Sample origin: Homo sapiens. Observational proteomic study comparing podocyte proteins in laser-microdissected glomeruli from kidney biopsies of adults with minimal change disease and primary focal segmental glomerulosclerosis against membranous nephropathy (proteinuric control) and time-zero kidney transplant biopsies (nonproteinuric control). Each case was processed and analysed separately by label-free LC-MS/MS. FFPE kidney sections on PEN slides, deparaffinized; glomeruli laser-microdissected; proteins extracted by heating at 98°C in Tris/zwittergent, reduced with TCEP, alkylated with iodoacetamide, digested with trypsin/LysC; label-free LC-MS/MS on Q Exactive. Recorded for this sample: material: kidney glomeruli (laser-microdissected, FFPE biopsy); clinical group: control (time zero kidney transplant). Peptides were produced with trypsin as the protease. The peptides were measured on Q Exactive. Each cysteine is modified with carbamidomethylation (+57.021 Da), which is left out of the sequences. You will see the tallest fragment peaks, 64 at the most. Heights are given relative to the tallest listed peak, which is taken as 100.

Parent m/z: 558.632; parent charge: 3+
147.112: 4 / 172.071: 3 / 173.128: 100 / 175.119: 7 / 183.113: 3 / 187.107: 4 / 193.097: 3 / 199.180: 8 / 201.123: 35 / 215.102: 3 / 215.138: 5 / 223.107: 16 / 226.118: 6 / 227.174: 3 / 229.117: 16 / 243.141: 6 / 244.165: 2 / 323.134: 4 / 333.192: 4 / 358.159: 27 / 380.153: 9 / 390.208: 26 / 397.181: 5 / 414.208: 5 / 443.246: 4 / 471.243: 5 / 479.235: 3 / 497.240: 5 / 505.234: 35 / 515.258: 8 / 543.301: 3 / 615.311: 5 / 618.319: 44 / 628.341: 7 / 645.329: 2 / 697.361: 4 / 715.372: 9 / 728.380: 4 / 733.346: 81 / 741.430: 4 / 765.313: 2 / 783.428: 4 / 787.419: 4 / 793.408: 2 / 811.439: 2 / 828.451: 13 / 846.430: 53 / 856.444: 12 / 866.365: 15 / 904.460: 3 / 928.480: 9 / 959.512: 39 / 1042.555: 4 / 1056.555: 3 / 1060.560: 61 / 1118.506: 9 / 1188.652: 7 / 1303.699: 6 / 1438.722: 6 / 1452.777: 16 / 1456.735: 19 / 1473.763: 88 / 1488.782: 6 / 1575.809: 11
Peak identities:
y1 +R	175.12
y3 +NT	390.21
y4 +D	505.23
y5 +I	618.32
y6 +D	733.35
y7 +L	846.43
y8 +L	959.51
y9 +T	1060.56
y10 +K	1188.65
y13 +GNN	1473.76
b2 +TV	201.12
b7	715.37
b8 +L	828.45
y9-H2O	1042.56
y13-NH3	1456.74
y13-H2O^2	728.38
b2-H2O	183.11
b7-H2O	697.36
a2	173.13
internal-GN	172.07
internal-LL-CO	199.18
internal-TL	215.14
internal-LL	227.17
internal-LD	229.12
internal-GNNK	414.21
internal-TLLD	443.25
Plausible peptides:
1. TVGNNKTLLDIDNTR (confidence 99%)
Molecular formula: C69H120N22O26; Theoretical neutral mass: 1672.8744 Da; Cleavages seen: 10 of 14; Protein match: Keratin, type I cytoskeletal 9 (KRT9, P35527); Residues: 219-233; Taxon: Homo sapiens; Precursor neutral mass: 1672.874 Da; Peptide ends: one end was not made by the enzyme; Residues whose order the peaks leave open: T1-V2, G3-N5, N13-T14